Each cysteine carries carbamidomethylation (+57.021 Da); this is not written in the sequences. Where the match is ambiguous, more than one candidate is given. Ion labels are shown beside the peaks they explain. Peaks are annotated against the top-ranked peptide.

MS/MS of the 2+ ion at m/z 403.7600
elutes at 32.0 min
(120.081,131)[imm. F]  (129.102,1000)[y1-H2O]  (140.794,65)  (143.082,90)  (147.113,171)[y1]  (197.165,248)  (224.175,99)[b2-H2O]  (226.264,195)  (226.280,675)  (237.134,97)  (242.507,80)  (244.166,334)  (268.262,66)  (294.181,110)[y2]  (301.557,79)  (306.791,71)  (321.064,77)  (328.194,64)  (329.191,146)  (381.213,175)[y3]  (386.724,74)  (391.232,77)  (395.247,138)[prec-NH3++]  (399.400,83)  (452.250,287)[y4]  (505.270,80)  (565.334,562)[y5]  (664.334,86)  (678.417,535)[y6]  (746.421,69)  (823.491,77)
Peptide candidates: {"KILASFK": "high"}
Elemental formula: C39H67N9O9 | Theoretical neutral mass: 805.5062 Da | Precursor mass error: -0.9 ppm | Intensity explained: 53% | Bond coverage: 6 of 6 | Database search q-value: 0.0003 | Precursor neutral mass: 805.505 Da

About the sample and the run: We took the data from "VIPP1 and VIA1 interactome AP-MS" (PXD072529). Species listed for the study: Synechocystis sp. PCC 6803 and Chlamydomonas reinhardtii. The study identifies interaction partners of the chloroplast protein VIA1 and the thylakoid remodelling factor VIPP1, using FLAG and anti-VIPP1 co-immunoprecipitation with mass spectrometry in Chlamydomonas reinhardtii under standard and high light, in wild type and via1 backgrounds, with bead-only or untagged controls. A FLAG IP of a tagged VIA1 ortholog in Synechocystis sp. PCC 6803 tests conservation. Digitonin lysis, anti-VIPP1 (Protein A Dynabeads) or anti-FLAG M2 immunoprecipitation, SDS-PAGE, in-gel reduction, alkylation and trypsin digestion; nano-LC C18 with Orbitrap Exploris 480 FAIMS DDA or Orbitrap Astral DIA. Sample conditions: extract: co-immunoprecipitation eluate, in-gel trypsin digest. Digested with trypsin. Frag. method: HCD.